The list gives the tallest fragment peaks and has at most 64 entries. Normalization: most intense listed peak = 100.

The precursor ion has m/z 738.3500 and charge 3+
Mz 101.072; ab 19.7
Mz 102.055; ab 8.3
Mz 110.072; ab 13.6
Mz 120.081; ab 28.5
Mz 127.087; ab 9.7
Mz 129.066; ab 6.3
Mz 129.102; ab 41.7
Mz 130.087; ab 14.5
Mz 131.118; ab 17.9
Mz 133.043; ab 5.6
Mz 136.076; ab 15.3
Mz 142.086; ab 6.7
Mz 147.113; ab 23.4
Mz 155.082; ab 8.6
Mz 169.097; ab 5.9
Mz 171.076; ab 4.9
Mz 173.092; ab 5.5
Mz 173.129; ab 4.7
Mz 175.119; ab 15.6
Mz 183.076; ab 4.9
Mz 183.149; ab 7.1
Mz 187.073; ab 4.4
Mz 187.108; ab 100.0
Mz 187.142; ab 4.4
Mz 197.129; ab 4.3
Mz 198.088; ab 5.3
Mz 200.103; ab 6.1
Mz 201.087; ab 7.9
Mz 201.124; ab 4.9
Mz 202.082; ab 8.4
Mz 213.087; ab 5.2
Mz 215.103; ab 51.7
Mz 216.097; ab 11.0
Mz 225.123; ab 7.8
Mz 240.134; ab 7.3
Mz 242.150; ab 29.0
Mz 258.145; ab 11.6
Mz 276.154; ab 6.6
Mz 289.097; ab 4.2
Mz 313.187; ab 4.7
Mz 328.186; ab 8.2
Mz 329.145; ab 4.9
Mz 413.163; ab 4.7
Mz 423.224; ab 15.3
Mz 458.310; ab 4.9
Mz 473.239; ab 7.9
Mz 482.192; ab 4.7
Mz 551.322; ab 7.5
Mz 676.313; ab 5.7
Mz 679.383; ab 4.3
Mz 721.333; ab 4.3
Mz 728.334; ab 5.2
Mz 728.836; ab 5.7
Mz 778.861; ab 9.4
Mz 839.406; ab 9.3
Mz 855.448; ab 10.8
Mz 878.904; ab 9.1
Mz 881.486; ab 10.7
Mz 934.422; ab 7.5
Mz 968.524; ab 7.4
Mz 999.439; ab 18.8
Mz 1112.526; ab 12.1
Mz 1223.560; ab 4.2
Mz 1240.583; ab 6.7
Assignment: DVLQAETSQQLC[+57.0215]C[+57.0215]QKFEK via the M+1 peak
Reliability: high, 90%
Mods: carbamidomethylation on C12 and carbamidomethylation on C13; Monoisotopic mass: 2211.0300 Da; Explained intensity: 71%; Neutral mass: 2212.028 Da (M+1 peak); Residues whose order the peaks leave open: D1-V2, A5-E6, S8-Q9
Peak annotations:
Mz 101.072; ab 19.7; label immonium Q
Mz 102.055; ab 8.3; label immonium E
Mz 110.072; ab 13.6; label none
Mz 120.081; ab 28.5; label immonium F
Mz 127.087; ab 9.7; label none
Mz 129.066; ab 6.3; label none
Mz 129.102; ab 41.7; label y1-H2O+
Mz 130.087; ab 14.5; label y1-NH3+
Mz 131.118; ab 17.9; label none
Mz 133.043; ab 5.6; label immonium C(cam)
Mz 136.076; ab 15.3; label none
Mz 142.086; ab 6.7; label none
Mz 147.113; ab 23.4; label y1+
Mz 155.082; ab 8.6; label none
Mz 169.097; ab 5.9; label none
Mz 171.076; ab 4.9; label none
Mz 173.092; ab 5.5; label AE-CO internal
Mz 173.129; ab 4.7; label none
Mz 175.119; ab 15.6; label none
Mz 183.076; ab 4.9; label AE-H2O internal
Mz 183.149; ab 7.1; label none
Mz 187.073; ab 4.4; label none
Mz 187.108; ab 100.0; label a2+
Mz 187.142; ab 4.4; label none
Mz 197.129; ab 4.3; label none
Mz 198.088; ab 5.3; label SQ-H2O internal
Mz 200.103; ab 6.1; label QA internal
Mz 201.087; ab 7.9; label AE internal
Mz 201.124; ab 4.9; label none
Mz 202.082; ab 8.4; label none
Mz 213.087; ab 5.2; label none
Mz 215.103; ab 51.7; label b2+
Mz 216.097; ab 11.0; label SQ internal
Mz 225.123; ab 7.8; label none
Mz 240.134; ab 7.3; label none
Mz 242.150; ab 29.0; label LQ internal
Mz 258.145; ab 11.6; label y2-H2O+
Mz 276.154; ab 6.6; label y2+
Mz 289.097; ab 4.2; label C[+57.0215]Q internal
Mz 313.187; ab 4.7; label LQA internal
Mz 328.186; ab 8.2; label b3+
Mz 329.145; ab 4.9; label QAE internal
Mz 413.163; ab 4.7; label none
Mz 423.224; ab 15.3; label y3+
Mz 458.310; ab 4.9; label none
Mz 473.239; ab 7.9; label none
Mz 482.192; ab 4.7; label none
Mz 551.322; ab 7.5; label y4+
Mz 676.313; ab 5.7; label y10-NH3++
Mz 679.383; ab 4.3; label y5+
Mz 721.333; ab 4.3; label none
Mz 728.334; ab 5.2; label y11++
Mz 728.836; ab 5.7; label y11++ 13C
Mz 778.861; ab 9.4; label y12++
Mz 839.406; ab 9.3; label y6+
Mz 855.448; ab 10.8; label none
Mz 878.904; ab 9.1; label y14++
Mz 881.486; ab 10.7; label none
Mz 934.422; ab 7.5; label y15-NH3++
Mz 968.524; ab 7.4; label none
Mz 999.439; ab 18.8; label y7+
Mz 1112.526; ab 12.1; label y8+
Mz 1223.560; ab 4.2; label y9-NH3+
Mz 1240.583; ab 6.7; label y9+

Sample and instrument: The sample was obtained from Homo sapiens. Sample conditions: material: peripheral blood mononuclear cells; treatment: untreated control; extract: cytoplasmic proteins; method: LC-MS/MS, Q Exactive. Protease used: trypsin. Tandem mass spectra were obtained by HCD.